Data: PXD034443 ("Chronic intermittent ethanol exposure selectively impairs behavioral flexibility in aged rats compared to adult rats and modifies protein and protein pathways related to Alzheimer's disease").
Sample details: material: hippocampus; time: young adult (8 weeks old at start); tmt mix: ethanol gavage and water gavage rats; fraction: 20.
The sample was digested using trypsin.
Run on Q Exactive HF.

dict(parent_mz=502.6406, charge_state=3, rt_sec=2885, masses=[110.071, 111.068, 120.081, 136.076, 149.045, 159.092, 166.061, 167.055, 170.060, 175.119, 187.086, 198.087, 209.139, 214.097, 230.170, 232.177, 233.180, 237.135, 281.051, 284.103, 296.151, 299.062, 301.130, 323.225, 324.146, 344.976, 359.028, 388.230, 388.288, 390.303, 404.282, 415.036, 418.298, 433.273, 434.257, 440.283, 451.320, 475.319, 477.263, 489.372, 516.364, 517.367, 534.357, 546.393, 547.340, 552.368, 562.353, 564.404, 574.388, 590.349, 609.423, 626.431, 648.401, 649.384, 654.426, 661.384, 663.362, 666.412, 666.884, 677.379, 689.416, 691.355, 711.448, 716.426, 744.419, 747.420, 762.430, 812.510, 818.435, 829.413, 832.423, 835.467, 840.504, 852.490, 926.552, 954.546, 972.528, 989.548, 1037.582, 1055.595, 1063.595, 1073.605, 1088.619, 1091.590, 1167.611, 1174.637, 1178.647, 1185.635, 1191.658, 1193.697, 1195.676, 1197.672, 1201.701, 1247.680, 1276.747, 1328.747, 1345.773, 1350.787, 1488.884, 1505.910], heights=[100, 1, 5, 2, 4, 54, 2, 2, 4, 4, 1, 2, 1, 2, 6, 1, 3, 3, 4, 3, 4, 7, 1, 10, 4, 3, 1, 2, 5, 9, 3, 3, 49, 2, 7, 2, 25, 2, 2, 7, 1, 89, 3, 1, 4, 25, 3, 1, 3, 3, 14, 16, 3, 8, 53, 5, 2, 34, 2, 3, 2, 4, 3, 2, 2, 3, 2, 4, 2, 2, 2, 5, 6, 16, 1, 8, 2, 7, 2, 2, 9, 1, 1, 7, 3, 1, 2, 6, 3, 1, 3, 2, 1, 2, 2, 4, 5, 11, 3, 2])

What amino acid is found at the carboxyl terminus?
K, lysine.

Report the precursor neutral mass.
The calculation (m/z − 1.00728) × 3 returns 1504.900 Da.

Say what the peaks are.
451.32 y1 | 552.37 y2 | 666.41 y3 | 852.49 y4 | 989.55 y5 | 1088.62 y6 | 418.30 b1 | 517.37 b2 | 654.43 b3 | 840.50 b4 | 954.55 b5 | 1055.60 b6 | 534.36 y2-H2O | 648.40 y3-H2O | 649.38 y3-NH3 | 835.47 y4-NH3 | 972.53 y5-NH3 | 1037.58 b6-H2O | 390.30 a1 | 489.37 a2 | 626.43 a3 | 812.51 a4 | 926.55 a5 | 1505.91 precursor | 209.14 int VH-CO | 237.14 int VH | 296.15 int HW-CO | 301.13 int WN | 324.15 int HW | 110.07 imm(H) | 159.09 imm(W)

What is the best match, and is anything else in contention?
[TMTpro]-LVHWNTK[TMTpro] [confident, 99%]

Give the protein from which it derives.
Carbonic anhydrase 2 (Ca2, P27139), residues 120 to 126 (other genes whose proteins hold it: 1).

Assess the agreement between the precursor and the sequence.
By calculation the m/z is 502.6410, which means an error of -0.8 ppm.